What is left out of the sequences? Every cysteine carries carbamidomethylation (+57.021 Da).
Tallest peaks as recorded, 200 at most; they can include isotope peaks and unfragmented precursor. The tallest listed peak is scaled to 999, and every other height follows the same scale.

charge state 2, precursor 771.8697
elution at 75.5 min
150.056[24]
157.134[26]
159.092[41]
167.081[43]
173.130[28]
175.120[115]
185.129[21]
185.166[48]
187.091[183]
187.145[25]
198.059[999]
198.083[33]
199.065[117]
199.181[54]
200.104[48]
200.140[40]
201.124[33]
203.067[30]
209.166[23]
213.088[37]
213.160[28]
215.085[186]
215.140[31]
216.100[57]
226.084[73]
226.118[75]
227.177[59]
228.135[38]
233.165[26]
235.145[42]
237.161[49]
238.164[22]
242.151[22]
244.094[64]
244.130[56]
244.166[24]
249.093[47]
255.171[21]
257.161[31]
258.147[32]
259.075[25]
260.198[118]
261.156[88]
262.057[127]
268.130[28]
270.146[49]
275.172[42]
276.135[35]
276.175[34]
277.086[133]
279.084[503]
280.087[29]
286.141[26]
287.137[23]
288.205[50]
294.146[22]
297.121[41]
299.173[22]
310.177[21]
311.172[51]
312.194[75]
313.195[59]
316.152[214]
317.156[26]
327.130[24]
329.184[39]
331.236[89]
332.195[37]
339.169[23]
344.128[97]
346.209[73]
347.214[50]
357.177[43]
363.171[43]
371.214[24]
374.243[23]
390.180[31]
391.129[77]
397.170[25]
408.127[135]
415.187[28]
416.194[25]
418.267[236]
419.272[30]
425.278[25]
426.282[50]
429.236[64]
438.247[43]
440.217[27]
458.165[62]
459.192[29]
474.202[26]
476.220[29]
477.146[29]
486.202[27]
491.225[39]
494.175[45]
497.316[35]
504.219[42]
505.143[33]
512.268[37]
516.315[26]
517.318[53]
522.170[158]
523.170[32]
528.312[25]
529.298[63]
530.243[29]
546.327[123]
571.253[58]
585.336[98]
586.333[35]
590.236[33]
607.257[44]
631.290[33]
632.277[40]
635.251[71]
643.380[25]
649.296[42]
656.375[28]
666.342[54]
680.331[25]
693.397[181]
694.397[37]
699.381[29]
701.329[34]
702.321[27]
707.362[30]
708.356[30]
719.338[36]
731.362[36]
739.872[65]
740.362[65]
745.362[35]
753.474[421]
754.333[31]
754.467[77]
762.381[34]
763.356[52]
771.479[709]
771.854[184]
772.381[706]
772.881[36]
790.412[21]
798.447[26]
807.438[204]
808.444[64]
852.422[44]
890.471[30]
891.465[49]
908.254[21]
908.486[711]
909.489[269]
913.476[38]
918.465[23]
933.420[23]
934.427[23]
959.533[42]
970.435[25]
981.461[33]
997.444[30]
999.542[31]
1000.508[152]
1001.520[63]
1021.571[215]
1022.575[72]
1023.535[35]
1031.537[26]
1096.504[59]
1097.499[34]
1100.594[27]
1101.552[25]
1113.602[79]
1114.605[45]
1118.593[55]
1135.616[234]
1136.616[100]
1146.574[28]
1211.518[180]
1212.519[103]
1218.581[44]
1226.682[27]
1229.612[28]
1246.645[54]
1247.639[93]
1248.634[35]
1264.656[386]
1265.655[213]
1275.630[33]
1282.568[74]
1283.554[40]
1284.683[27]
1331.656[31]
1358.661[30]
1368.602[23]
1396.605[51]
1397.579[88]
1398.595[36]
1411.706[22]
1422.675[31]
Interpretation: MM(+15.99)ENITNFQSAIK
ID confidence: fair
Runners-up: M(+15.99)MENITNFQSAIK - speculative
The doubt is over which residue is modified.
Species: Bombyx mori
Annotation for the leading candidate: 215.085 -> b(2)-CH4SO, 260.198 -> y(2), 279.084 -> b(2), 280.087 -> b(2) iso1, 287.137 -> int(QSA), 311.172 -> int(NIT-H2O), 329.184 -> int(NIT), 331.236 -> y(3), 339.169 -> int(ENI-H2O), 344.128 -> b(3)-CH4SO, 357.177 -> int(ENI), 390.180 -> int(NFQ), 391.129 -> int(M(+15.99)EN), 408.127 -> b(3), 418.267 -> y(4), 419.272 -> y(4) iso1, 491.225 -> int(TNFQ), 494.175 -> a(4), 505.143 -> b(4)-NH3, 522.170 -> b(4), 523.170 -> b(4) iso1, 528.312 -> y(5)-H2O, 529.298 -> y(5)-NH3, 546.327 -> y(5), 571.253 -> b(5)-CH4SO, 607.257 -> a(5), 635.251 -> b(5), 693.397 -> y(6), 694.397 -> y(6) iso1, 739.872 -> prec-CH4SO^2, 763.356 -> prec-NH3^2, 790.412 -> y(7)-NH3, 807.438 -> y(7), 808.444 -> y(7) iso1, 890.471 -> y(8)-H2O, 891.465 -> y(8)-NH3, 908.486 -> y(8), 909.489 -> y(8) iso1, 933.420 -> b(8)-CH4SO, 934.427 -> b(8)-CH4SO iso1, 1021.571 -> y(9), 1022.575 -> y(9) iso1, 1118.593 -> y(10)-NH3, 1135.616 -> y(10), 1136.616 -> y(10) iso1, 1246.645 -> y(11)-H2O, 1247.639 -> y(11)-NH3, 1248.634 -> y(11)-NH3 iso1, 1264.656 -> y(11), 1265.655 -> y(11) iso1, 1283.554 -> b(11)

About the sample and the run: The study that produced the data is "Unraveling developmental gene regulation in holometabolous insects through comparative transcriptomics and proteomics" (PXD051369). Sample species: Bombyx mori. Conditions of this sample: material: whole animal; time: pupa, day 3 post-pupation; stage: pupa. Digestion: trypsin. Instrument: Orbitrap Exploris 480, HCD.